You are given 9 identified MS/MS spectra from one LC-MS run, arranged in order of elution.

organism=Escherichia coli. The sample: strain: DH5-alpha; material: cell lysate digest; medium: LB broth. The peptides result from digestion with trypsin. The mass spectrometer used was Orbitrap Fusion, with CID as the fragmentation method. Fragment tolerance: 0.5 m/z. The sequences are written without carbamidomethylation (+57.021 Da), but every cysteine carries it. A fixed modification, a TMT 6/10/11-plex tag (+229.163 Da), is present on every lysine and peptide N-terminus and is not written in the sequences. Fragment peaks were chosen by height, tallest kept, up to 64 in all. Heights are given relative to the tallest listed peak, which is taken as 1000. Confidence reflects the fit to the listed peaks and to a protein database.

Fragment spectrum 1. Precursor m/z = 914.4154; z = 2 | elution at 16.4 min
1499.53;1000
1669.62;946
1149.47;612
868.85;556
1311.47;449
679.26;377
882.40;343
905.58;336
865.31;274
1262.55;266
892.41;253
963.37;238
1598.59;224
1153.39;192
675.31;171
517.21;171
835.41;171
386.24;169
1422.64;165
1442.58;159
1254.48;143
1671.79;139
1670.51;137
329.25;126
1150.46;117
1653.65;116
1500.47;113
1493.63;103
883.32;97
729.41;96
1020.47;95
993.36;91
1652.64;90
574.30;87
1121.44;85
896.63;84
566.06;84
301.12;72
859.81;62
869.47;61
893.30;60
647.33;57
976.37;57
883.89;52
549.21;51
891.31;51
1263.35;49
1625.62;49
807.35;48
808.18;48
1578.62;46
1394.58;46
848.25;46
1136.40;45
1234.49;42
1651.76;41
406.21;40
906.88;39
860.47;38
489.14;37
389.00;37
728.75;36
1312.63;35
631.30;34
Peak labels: 406.21 y3, 566.06 y4, 679.26 y5, 865.31 y7, 993.36 y8, 1153.39 y9, 1254.48 y10, 1311.47 y11, 1442.58 y12, 1499.53 y13, 329.25 b1, 386.24 b2, 517.21 b3, 574.30 b4, 675.31 b5, 835.41 b6, 963.37 b7, 1020.47 b8, 1149.47 b9, 1262.55 b10, 1422.64 b11, 1493.63 b12, 1653.65 b13, 549.21 y4-NH3, 848.25 y7-NH3, 976.37 y8-NH3, 1136.40 y9-NH3, 301.12 a1, 647.33 a5, 807.35 a6, 1121.44 a9, 1234.49 a10, 1394.58 a11, 1625.62 a13, 905.58 precursor-H2O^2, 1150.46 b9 iso1, 1263.35 b10 iso1, 1312.63 y11 iso1, 1500.47 y13 iso1
Peptide candidates:
#1 VGMGTCQGELCACR 0.99
Error: +3.5 ppm

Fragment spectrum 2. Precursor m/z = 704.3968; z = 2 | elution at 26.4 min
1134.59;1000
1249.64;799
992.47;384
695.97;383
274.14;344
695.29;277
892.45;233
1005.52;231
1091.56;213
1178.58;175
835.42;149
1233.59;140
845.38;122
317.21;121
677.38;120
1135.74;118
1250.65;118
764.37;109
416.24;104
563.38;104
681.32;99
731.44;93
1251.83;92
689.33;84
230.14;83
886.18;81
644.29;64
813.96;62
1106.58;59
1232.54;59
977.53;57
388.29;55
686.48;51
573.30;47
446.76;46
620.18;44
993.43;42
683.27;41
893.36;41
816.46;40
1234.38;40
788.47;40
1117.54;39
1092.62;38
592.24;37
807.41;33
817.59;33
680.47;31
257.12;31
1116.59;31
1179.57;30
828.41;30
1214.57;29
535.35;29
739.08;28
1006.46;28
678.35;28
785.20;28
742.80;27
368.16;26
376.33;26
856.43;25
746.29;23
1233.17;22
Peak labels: 274.14 y2, 573.30 y5, 644.29 y6, 731.44 y7, 845.38 y8, 992.47 y9, 1091.56 y10, 317.21 b1, 416.24 b2, 563.38 b3, 677.38 b4, 764.37 b5, 835.42 b6, 892.45 b7, 1005.52 b8, 1134.59 b9, 1233.59 b10, 257.12 y2-NH3, 828.41 y8-NH3, 746.29 b5-H2O, 1116.59 b9-H2O, 1117.54 b9-NH3, 388.29 a2, 535.35 a3, 807.41 a6, 977.53 a8, 1106.58 a9, 695.29 precursor-H2O^2, 678.35 b4 iso1, 893.36 b7 iso1, 993.43 y9 iso1, 1006.46 b8 iso1, 1092.62 y10 iso1, 1135.74 b9 iso1
Peptide candidates:
#1 SVFNSAGLEVR 0.99
Error: +5.0 ppm

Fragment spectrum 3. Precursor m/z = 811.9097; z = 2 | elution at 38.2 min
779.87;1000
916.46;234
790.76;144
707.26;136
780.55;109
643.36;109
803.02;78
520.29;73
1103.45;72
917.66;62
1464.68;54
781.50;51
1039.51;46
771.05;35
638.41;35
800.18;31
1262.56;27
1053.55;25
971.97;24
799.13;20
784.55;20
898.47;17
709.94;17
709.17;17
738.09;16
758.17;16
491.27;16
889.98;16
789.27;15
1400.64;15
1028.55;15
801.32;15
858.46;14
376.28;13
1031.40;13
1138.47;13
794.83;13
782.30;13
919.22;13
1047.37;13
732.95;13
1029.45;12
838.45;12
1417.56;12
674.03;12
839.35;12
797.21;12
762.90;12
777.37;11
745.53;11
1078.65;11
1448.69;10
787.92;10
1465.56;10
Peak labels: 520.29 y4, 916.46 y8, 707.26 b4, 1103.45 b8, 1448.69 b11, 803.02 precursor-H2O^2, 917.66 y8 iso1
Peptide candidates:
#1 SM[+15.9949]QDPIADMLTR 0.90
Error: +2.6 ppm

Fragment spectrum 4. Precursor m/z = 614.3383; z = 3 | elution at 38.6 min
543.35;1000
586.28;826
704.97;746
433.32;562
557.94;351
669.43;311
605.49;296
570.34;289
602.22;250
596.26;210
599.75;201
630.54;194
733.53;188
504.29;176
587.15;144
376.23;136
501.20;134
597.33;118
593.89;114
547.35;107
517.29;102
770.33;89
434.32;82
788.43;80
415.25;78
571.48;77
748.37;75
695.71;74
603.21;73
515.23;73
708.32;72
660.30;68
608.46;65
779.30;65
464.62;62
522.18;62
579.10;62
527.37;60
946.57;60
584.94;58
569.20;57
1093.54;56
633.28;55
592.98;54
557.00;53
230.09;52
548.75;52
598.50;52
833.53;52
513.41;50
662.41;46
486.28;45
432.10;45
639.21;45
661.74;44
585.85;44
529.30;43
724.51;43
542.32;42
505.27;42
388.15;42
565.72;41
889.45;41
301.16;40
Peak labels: 376.23 y1, 433.32 y2, 504.29 y3, 633.28 y4, 748.37 y5, 527.37 y8^2, 517.29 b3, 788.43 b6, 889.45 b7, 946.57 b8, 1093.54 b9, 547.35 b9^2, 669.43 b11^2, 704.97 b12^2, 733.53 b13^2, 415.25 y2-H2O, 486.28 y3-H2O, 770.33 b6-H2O, 596.26 b10-H2O^2 or b10-NH3^2, 434.32 y2 iso1, 505.27 y3 iso1
Peptide candidates:
#1 GMVIGTTGFDEAGK 0.99
Error: +6.8 ppm

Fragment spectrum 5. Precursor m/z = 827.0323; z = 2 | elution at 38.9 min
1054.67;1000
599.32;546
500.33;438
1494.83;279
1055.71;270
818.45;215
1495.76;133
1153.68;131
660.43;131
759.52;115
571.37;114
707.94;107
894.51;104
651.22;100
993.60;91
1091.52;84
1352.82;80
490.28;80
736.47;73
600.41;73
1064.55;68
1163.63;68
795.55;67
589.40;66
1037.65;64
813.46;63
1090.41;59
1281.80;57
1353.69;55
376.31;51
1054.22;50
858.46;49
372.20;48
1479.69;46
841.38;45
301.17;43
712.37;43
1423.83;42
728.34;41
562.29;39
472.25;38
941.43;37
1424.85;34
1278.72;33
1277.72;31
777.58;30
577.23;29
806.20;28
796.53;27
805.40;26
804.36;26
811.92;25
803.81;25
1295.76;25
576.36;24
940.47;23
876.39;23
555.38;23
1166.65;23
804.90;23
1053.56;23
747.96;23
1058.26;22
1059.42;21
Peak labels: 376.31 y1, 490.28 y2, 589.40 y3, 660.43 y4, 759.52 y5, 858.46 y6, 1054.67 y8, 1153.68 y9, 1281.80 y10, 1352.82 y11, 301.17 b1, 372.20 b2, 500.33 b3, 599.32 b4, 795.55 b6, 894.51 b7, 993.60 b8, 1064.55 b9, 1163.63 b10, 1277.72 b11, 1037.65 y8-NH3, 777.58 b6-H2O, 571.37 a4 or y3-H2O, 600.41 b4 iso1, 796.53 b6 iso1, 1055.71 y8 iso1, 1353.69 y11 iso1
Peptide candidates:
#1 AAQVPVVVAVNK 0.99
Error: +6.6 ppm

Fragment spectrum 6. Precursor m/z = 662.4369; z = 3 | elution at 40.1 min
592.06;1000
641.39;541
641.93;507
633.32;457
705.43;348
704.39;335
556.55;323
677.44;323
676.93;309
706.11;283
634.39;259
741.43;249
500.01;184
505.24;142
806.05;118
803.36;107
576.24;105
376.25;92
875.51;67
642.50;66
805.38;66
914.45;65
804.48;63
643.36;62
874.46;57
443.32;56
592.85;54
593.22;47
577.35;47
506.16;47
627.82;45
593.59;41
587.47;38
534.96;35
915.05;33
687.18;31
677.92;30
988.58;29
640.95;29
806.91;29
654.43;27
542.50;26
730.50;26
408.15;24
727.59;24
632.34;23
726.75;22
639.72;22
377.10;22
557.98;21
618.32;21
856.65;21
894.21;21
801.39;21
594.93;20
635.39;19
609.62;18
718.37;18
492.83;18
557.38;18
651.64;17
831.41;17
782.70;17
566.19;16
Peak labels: 376.25 y1, 505.24 y2, 576.24 y3, 633.32 y4, 704.39 y5, 803.36 y6, 874.46 y7, 587.47 b1, 500.01 b5^2, 556.55 b6^2, 592.06 b7^2, 641.39 b8^2, 677.44 b9^2, 705.43 b10^2, 741.43 b11^2, 377.10 y1 iso1, 506.16 y2 iso1, 804.48 y6 iso1
Peptide candidates:
#1 KQVAILAVAGAEK 0.99
Error: +11.8 ppm

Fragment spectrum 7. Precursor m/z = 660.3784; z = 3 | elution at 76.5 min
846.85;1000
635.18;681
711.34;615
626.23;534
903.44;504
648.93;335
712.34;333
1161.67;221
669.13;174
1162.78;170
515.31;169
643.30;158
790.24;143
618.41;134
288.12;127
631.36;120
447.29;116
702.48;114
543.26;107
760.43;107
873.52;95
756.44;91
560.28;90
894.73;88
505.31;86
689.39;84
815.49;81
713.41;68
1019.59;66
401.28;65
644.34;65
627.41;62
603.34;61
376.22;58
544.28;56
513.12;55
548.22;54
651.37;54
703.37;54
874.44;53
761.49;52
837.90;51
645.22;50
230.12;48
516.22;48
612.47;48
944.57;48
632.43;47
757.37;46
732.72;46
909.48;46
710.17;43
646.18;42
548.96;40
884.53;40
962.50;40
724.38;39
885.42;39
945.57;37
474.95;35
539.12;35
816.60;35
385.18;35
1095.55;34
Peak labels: 288.12 y2, 401.28 y3, 515.31 y4, 643.30 y5, 756.44 y6, 884.53 y7, 635.18 y11^2, 543.26 b3, 711.34 b5, 909.48 b7, 1095.55 b9, 548.22 b9^2, 669.13 b11^2, 790.24 b13^2, 846.85 b14^2, 903.44 b15^2, 603.34 b10-H2O^2, 516.22 y4 iso1, 644.34 y5 iso1, 712.34 b5 iso1, 757.37 y6 iso1
Peptide candidates:
#1 LAEPAPTGEQLQNILR 0.99
Error: +4.2 ppm

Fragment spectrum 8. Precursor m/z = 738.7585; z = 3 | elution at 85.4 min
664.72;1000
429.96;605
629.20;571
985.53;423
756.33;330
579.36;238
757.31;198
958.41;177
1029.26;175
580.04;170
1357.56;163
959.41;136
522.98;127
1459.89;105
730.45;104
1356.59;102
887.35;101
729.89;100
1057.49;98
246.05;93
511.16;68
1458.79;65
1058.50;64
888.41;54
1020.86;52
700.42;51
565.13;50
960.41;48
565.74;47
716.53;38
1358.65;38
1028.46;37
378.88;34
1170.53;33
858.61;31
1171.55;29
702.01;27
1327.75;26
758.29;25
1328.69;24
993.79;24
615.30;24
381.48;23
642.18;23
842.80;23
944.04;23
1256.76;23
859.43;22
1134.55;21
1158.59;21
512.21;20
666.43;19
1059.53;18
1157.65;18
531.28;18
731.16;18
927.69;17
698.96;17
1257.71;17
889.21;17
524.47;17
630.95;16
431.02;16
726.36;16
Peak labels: 246.05 y2, 756.33 y7, 378.88 y7^2, 887.35 y8, 958.41 y9, 1057.49 y10, 1170.53 y11, 1356.59 y12, 858.61 b4, 429.96 b4^2, 522.98 b5^2, 1157.65 b6, 579.36 b6^2, 1256.76 b7, 1327.75 b8, 664.72 b8^2, 1458.79 b9, 729.89 b9^2, 985.53 b14^2, 642.18 y6-NH3, 629.20 b7^2 or y15^3, 757.31 y7 iso1, 859.43 b4 iso1, 888.41 y8 iso1, 959.41 y9 iso1, 1058.50 y10 iso1, 1171.55 y11 iso1, 1257.71 b7 iso1, 1328.69 b8 iso1
Peptide candidates:
#1 VKGDWLVAMPQGLDAR 0.99
Error: +6.3 ppm

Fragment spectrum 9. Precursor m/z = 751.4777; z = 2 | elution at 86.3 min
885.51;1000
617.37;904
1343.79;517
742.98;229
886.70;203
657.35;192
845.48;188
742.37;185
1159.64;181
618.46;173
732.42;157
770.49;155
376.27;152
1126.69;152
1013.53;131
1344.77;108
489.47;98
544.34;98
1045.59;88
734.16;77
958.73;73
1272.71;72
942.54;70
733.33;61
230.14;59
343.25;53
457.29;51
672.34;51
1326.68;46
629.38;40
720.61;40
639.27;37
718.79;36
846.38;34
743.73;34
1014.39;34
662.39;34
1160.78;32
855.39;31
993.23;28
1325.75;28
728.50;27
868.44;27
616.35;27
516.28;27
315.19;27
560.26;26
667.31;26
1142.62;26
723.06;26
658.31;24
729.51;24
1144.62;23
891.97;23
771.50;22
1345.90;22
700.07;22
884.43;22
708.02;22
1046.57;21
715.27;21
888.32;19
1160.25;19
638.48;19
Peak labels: 376.27 y1, 489.47 y2, 560.26 y3, 617.37 y4, 732.42 y5, 845.48 y6, 958.73 y7, 1045.59 y8, 1159.64 y9, 343.25 b1, 457.29 b2, 544.34 b3, 657.35 b4, 770.49 b5, 885.51 b6, 942.54 b7, 1013.53 b8, 1126.69 b9, 1142.62 y9-NH3, 868.44 b6-NH3, 315.19 a1, 516.28 a3, 629.38 a4, 742.37 precursor-H2O^2, 618.46 y4 iso1, 658.31 b4 iso1, 733.33 y5 iso1, 771.50 b5 iso1, 846.38 y6 iso1, 886.70 b6 iso1, 1014.39 b8 iso1, 1046.57 y8 iso1
Peptide candidates:
#1 LNSLLDGALK 0.99
Error: +8.5 ppm